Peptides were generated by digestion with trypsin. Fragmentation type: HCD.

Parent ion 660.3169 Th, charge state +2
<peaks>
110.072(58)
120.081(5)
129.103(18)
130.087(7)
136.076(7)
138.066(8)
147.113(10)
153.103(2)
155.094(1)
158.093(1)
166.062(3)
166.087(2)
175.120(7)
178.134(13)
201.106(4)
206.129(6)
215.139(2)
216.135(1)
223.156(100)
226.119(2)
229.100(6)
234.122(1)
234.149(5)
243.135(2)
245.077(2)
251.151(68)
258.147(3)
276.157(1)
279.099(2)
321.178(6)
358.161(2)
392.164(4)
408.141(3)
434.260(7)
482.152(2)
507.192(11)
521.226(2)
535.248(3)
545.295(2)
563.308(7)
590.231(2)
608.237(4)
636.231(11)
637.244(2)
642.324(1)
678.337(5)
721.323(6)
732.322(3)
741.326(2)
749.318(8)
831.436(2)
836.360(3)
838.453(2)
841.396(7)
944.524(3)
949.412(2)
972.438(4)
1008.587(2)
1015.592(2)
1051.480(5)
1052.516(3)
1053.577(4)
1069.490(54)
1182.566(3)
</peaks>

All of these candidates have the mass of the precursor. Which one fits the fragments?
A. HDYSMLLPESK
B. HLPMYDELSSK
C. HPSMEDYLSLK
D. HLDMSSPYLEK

Pick B, HLPMYDELSSK.

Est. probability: 99%
Fragment annotation: 110.072 immonium H; 129.103 y_1-H2O; 130.087 y_1-NH3; 136.076 immonium Y; 147.113 y_1; 201.106 internal PM-CO; 215.139 internal EL-CO; 216.135 y_2-H2O; 223.156 a_2; 229.100 internal PM; 234.149 y_2; 243.135 internal EL; 245.077 internal DE; 251.151 b_2; 279.099 internal YD; 321.178 y_3; 358.161 internal DEL; 392.164 internal PMY; 408.141 internal YDE; 434.260 y_4; 507.192 internal PMYD; 521.226 internal YDEL; 535.248 y_9++; 545.295 y_5-H2O; 563.308 y_5; 636.231 internal PMYDE; 678.337 y_6; 749.318 internal PMYDEL; 841.396 y_7; 972.438 y_8; 1051.480 y_9-H2O; 1069.490 y_9; 1182.566 y_10